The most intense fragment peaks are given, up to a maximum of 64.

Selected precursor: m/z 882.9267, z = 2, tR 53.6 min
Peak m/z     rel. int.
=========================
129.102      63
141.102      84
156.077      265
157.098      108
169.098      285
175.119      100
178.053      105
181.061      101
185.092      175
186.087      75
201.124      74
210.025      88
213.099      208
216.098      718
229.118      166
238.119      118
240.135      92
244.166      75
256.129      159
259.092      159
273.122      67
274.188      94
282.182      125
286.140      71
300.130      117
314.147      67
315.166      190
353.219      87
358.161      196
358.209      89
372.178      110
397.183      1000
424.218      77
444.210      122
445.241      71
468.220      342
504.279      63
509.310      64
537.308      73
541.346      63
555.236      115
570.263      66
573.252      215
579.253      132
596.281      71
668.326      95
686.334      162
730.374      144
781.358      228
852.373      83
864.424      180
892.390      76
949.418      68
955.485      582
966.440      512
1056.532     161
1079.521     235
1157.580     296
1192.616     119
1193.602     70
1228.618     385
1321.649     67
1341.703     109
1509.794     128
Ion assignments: 156.077 -> y1 +H, 213.099 -> y2 +G, 300.130 -> y3 +S, 397.183 -> y4 +P, 468.220 -> y5 +A, 596.281 -> y6 +Q, 781.358 -> y8 +GQ, 966.440 -> y10 +GQ, 1079.521 -> y11 +I, 1192.616 -> y12 +I, 1321.649 -> y13 +E, 216.098 -> b2 +SQ, 315.166 -> b3 +V, 444.210 -> b4 +E, 573.252 -> b5 +E, 686.334 -> b6 +I, 579.253 -> y6-NH3, 892.390 -> y9-NH3, 949.418 -> y10-NH3, 555.236 -> b5-H2O, 668.326 -> b6-H2O, 141.102 -> AP-CO internal, 157.098 -> PS-CO internal, 169.098 -> AP internal, 185.092 -> PS internal, 186.087 -> GQ internal, 201.124 -> VE-CO internal, 229.118 -> VE internal, 238.119 -> APS-H2O internal, 256.129 -> APS internal, 259.092 -> EE internal, 314.147 -> QGQ internal, 358.161 -> VEE internal, 372.178 -> EEI internal
Proposed peptide: SQVEEIIGQGQQAPSGH
Confidence: 0.99
Could also be: none close
Molecular formula: C73H117N23O28; Theoretical neutral mass: 1763.8438 Da; Error: -2.8 ppm; Backbone bonds with an ion: 13 of 16; Peptide ends: one end was not made by the enzyme; Order taken from the database: S1-Q2, G8-Q9, G10-Q11

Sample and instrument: Origin (species): Mycolicibacterium smegmatis MC2 155. Recorded for this sample: strain: MC2155; treatment: anti-FLAG co-immunoprecipitation. Peptides were produced with trypsin as the protease. Analysis was carried out on Q Exactive.